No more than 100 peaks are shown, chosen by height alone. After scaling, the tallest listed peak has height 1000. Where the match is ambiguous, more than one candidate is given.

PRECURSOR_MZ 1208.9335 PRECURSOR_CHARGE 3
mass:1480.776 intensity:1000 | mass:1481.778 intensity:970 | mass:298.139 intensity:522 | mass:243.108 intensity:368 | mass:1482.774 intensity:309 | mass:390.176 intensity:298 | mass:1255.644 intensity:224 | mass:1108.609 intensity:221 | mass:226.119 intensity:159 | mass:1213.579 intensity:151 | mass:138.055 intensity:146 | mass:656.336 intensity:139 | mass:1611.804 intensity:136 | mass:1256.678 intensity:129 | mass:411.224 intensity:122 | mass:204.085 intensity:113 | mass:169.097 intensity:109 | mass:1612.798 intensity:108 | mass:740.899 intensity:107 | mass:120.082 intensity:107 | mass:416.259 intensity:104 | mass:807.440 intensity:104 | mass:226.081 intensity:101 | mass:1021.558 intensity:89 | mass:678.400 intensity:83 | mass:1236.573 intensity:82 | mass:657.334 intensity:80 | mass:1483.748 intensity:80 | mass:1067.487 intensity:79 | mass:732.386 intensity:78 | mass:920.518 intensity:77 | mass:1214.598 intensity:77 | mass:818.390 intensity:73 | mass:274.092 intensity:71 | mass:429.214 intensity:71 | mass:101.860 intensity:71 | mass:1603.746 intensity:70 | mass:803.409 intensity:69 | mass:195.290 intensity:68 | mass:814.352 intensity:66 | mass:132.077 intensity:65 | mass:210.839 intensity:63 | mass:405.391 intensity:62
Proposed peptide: NQFPPAYGGISEVNQPAELMPQFSTIEYVIQR with an M+1 precursor [fair]
Neutral mass: 3623.779 Da (M+1 peak)
Peak labels: 416.259 [y3 +IQR] | 678.400 [y5 +YV] | 807.440 [y6 +E] | 920.518 [y7 +I] | 1021.558 [y8 +T] | 1108.609 [y9 +S] | 1255.644 [y10 +F] | 1480.776 [y12 +PQ] | 740.899 [y12++] | 1611.804 [y13 +M] | 243.108 [b2 +NQ] | 390.176 [b3 +F] | 818.390 [b7] | 732.386 [y12-NH3++] | 226.081 [b2-NH3] | 169.097 [internal-PA] | 226.119 [internal-QP] | 298.139 [internal-PAE] | 411.224 [internal-PAEL] | 429.214 [internal-PPAY] | 120.082 [immonium F] | 1481.778 [y12 isotope] | 1482.774 [y12 2nd isotope] | 1612.798 [y13 isotope]

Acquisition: The sample material stems from Homo sapiens. The protease used was trypsin. Fragmentation was carried out by HCD.